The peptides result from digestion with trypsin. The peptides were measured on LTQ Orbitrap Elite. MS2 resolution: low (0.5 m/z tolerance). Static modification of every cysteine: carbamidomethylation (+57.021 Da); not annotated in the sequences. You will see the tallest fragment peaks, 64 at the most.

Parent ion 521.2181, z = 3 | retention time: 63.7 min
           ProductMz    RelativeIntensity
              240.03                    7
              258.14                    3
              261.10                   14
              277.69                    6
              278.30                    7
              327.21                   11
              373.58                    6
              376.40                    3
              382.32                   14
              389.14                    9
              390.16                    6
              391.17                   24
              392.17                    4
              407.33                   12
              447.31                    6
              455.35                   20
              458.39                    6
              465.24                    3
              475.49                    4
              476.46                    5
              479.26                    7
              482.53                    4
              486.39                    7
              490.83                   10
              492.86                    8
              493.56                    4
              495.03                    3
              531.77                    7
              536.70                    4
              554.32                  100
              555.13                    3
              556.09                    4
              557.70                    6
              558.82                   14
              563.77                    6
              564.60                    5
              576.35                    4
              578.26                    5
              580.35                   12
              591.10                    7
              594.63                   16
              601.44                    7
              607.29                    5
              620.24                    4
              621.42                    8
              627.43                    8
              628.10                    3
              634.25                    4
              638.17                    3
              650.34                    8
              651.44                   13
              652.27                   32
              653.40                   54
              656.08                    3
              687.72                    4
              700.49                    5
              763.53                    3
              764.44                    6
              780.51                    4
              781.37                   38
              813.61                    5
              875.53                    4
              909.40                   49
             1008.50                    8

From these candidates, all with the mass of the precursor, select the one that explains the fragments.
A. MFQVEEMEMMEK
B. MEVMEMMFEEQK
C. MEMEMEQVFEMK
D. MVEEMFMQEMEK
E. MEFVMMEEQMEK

C
Matching b and y ions: 3 for A, 6 for B, 15 for C, 4 for D and 4 for E.

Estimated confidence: 99%
Peak annotations: y2 = 278.30 | b6-H2O^2 or y6-H2O^2 = 382.32 | b6^2 or y6^2 = 391.17 | y3 = 407.33 | b7^2 = 455.35 | y4 = 554.32 | y4 13C = 555.13 | b9^2 = 578.26 | y10^2 = 651.44 | b5 = 652.27 | y5 = 653.40 | b6 or y6 = 781.37 | b7 = 909.40 | b8 = 1008.50